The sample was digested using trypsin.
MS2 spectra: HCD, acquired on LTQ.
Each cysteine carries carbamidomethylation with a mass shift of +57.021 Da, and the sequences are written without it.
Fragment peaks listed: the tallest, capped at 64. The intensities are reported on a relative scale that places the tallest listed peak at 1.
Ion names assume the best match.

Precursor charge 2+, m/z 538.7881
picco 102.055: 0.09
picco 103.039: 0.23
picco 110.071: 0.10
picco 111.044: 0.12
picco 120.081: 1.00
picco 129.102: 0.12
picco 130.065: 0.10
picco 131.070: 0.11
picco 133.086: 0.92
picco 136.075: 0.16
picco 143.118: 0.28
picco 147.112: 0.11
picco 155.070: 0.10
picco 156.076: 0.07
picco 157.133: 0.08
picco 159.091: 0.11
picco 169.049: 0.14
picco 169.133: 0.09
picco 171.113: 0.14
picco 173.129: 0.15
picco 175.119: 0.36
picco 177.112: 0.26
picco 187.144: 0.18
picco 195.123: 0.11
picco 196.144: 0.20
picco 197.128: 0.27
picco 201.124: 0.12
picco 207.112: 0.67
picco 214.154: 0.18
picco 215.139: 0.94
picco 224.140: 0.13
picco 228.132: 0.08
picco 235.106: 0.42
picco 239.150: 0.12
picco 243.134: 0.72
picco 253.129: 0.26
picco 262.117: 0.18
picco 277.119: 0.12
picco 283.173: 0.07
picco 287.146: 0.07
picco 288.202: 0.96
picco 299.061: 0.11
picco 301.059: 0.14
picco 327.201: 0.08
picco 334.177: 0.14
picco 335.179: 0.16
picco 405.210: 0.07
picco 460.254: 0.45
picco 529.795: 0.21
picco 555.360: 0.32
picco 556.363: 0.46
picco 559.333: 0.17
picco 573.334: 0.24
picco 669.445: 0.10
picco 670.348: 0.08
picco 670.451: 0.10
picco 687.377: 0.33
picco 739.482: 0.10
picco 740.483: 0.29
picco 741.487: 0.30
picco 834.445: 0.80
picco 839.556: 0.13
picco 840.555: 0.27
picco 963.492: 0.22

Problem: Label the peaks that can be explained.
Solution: 175.119 [y1 +R], 288.202 [y2 +L], 460.254 [y4 +GD], 573.334 [y5 +L], 687.377 [y6 +N], 834.445 [y7 +F], 963.492 [y8 +E], 243.134 [b2 +LE], 670.348 [y6-NH3], 215.139 [a2], 102.055 [immonium E], 120.081 [immonium F]

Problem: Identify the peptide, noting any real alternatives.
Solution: LEFNLGDLR
Assignment confidence: almost certain
Close rivals: nothing close

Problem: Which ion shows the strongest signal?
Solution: The peak at m/z 120.081 comes from immonium F, that is, the immonium ion of phenylalanine.